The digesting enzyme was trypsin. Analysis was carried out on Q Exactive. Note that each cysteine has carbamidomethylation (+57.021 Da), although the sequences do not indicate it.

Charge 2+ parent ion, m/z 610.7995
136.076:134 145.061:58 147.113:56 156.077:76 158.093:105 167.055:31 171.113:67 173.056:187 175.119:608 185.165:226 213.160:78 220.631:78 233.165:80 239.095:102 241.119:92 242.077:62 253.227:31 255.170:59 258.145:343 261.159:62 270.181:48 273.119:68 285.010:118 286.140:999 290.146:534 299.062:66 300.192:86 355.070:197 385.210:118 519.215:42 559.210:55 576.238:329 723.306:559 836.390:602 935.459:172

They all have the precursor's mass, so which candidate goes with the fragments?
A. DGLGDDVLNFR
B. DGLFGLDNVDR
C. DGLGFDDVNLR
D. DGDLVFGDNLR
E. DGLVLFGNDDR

Candidate E, DGLVLFGNDDR. Per candidate, the matched b and y ions number 4 for A, 5 for B, 4 for C, 2 for D and 10 for E.

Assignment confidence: 99%
Explained peaks: {"145.061": "a2", "158.093": "y1-NH3", "171.113": "int. GL", "173.056": "b2", "175.119": "y1", "185.165": "int. LV-CO", "213.160": "int. LV", "233.165": "int. LF-CO", "258.145": "a3", "261.159": "int. LF", "270.181": "int. GLV", "273.119": "y2-NH3", "286.140": "b3", "290.146": "y2", "385.210": "b4", "519.215": "y4", "559.210": "y5-NH3", "576.238": "y5", "723.306": "y6", "836.390": "y7", "935.459": "y8"}